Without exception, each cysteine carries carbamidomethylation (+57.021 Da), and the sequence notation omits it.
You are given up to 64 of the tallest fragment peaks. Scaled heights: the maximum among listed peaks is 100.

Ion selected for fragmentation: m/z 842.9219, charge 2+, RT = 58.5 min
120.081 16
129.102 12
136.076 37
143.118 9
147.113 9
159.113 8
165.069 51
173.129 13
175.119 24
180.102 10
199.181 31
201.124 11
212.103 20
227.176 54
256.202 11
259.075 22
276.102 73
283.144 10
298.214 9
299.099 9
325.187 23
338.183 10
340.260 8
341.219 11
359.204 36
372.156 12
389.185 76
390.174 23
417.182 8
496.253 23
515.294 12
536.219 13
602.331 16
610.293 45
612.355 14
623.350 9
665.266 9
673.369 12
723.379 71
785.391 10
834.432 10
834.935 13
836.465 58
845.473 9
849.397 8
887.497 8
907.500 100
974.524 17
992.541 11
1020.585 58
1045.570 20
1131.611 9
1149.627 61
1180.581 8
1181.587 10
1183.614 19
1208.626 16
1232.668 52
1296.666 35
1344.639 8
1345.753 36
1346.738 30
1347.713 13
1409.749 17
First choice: M(ox)QLM(ox)ELAILNGTYR
P(correct): 0.99
Mods: oxidation on M1 and oxidation on M4
Theoretical neutral mass: 1683.8324 Da
Mass error: -1.9 ppm
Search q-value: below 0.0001
Precursor neutral mass: 1683.829 Da
Order not shown by the fragments: M1-Q2, G11-T12
Fragment ions:
y8: 907.50
b3: 389.19
b2: 276.10
y6: 723.38
y10: 1149.63
y7: 836.47
y9: 1020.59
internal IL: 227.18
y11-CH4SO: 1232.67
y5: 610.29
Y immonium: 136.08
y12-CH4SO: 1345.75
y11: 1296.67
internal IL-CO: 199.18
y1: 175.12
y4: 496.25
b3-CH4SO: 325.19
b2-NH3: 259.08
b2-CH4SO: 212.10
y12: 1409.75
b4: 536.22
b3-NH3: 372.16
internal ILN: 341.22
y2: 338.18
b7-CH4SO: 785.39
y10-H2O: 1131.61
b5: 665.27
internal LAI: 298.21

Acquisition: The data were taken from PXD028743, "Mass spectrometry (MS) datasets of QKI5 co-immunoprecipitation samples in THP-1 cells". The sample was sourced from Homo sapiens. Experimental condition: strain: THP-1; material: nuclear lysate; treatment: anti-QKI5 immunoprecipitation. Proteolytic enzyme: trypsin. The spectra come from Q Exactive, and fragmentation was by HCD.